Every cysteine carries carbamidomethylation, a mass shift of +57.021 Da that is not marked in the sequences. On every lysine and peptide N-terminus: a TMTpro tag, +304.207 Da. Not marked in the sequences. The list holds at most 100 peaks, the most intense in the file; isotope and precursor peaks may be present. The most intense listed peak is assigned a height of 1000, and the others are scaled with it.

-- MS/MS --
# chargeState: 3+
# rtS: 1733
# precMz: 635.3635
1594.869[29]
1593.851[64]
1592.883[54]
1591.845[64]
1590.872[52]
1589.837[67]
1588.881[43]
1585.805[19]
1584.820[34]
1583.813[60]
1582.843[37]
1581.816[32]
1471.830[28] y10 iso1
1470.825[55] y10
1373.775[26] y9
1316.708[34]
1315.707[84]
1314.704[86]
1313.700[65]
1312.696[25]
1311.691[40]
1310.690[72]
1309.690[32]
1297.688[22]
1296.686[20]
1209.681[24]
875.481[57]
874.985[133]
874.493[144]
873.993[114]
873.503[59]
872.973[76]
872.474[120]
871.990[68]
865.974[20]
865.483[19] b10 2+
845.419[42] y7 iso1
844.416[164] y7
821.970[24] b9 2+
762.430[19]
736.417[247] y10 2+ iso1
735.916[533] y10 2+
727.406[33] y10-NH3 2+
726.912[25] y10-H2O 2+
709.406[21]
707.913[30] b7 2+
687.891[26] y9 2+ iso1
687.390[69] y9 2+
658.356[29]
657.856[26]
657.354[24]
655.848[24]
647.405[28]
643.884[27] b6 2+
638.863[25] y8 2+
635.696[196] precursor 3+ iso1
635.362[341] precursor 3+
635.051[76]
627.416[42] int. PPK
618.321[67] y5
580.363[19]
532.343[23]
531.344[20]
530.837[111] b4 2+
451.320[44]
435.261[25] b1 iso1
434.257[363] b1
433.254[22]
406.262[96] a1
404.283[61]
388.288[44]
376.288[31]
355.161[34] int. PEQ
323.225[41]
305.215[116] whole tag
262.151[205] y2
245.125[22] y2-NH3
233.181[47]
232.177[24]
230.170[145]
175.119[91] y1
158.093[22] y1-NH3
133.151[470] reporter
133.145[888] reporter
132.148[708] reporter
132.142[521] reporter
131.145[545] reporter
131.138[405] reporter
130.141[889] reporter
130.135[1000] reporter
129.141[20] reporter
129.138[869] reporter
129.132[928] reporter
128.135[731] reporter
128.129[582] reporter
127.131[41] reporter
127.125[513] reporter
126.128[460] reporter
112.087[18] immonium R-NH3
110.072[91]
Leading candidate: EPPKPEQVESR 99%
Precursor error: +1.4 ppm
Intensity explained: 82%
Bond coverage: 8 of 10
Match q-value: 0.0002
Organism: Homo sapiens
Measured neutral mass: 1903.069 Da
Stretches of unproven order: P5-E6, V8-E9

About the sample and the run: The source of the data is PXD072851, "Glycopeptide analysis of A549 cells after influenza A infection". Experimental condition: organism: Homo sapiens; influenza A virus; strain: A549; material: cells; fraction: F14. Proteolysis: trypsin. The fragments were produced by HCD.